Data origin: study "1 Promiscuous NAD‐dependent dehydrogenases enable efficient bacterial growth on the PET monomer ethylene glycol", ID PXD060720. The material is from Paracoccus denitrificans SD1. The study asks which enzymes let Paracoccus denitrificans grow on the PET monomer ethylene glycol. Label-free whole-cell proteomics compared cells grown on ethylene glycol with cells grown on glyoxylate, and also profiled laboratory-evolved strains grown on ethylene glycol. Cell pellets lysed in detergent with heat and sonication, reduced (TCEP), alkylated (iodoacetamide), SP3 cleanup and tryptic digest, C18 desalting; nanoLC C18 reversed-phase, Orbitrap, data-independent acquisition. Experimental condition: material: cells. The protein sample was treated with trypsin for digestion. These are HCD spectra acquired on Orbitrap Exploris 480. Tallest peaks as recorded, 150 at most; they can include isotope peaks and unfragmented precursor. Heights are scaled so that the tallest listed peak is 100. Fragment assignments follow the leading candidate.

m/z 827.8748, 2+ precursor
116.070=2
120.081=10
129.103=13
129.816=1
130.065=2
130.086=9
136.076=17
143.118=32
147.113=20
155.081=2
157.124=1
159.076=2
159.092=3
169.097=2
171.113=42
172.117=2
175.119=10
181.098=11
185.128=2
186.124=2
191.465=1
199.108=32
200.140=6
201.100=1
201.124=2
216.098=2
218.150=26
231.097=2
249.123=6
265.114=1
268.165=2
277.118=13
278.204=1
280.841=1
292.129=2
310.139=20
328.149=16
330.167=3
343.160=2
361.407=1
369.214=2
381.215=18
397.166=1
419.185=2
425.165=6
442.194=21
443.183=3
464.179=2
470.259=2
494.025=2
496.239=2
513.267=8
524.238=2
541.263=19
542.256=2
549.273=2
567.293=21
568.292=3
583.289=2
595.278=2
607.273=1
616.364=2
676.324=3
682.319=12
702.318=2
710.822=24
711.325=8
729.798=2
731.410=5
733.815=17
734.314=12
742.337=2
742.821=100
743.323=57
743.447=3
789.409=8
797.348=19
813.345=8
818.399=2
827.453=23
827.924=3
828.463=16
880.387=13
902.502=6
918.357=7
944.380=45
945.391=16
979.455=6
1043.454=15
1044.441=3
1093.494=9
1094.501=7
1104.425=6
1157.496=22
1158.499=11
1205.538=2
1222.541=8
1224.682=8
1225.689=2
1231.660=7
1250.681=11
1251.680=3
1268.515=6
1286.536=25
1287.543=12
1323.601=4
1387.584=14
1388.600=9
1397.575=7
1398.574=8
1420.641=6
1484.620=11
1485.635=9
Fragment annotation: 147.113: y1+, 218.150: y2+, 381.215: y3+, 567.293: y4+, 682.319: y5+, 797.348: y6+, 944.380: y7+, 1043.454: y8+, 1157.496: y9+, 1286.536: y10+, 1387.584: y11+, 742.821: y12++, 171.113: b2+, 268.165: b3+, 369.214: b4+, 129.103: y1-H2O+, 130.086: y1-NH3+, 200.140: y2-H2O+, 201.124: y2-NH3+, 880.387: y7-CH4SO+, 464.179: y7-NH3++, 979.455: y8-CH4SO+, 1093.494: y9-CH4SO+, 1222.541: y10-CH4SO+, 1268.515: y10-H2O+, 1420.641: y12-CH4SO+, 710.822: y12-CH4SO++, 733.815: y12-H2O++, 595.278: b6-NH3+, 143.118: a2+, 181.098: internal PT-H2O, 199.108: internal PT, 231.097: internal TE, 310.139: internal PTE-H2O, 328.149: internal PTE, 343.160: internal ENV, 442.194: internal PTEN, 541.263: internal PTENV, 136.076: immonium Y, 159.092: immonium W, 172.117: b2+ isotope, 568.292: y4+ isotope, 711.325: y12-CH4SO++ isotope, 734.314: y12-H2O++ isotope, 743.323: y12++ isotope, 945.391: y7+ isotope, 1094.501: y9-CH4SO+ isotope, 1158.499: y9+ isotope, 1287.543: y10+ isotope
Proposed sequence: GLPTENVM(+15.99)N(+0.98)DWYAK
Conf.: confident, 99%
Close rivals: n/a
Modifications: oxidation on M8 and deamidation on N9
Formula: C73H107N17O25S
Calculated monoisotopic mass: 1653.7345 Da
Measured neutral mass: 1653.735 Da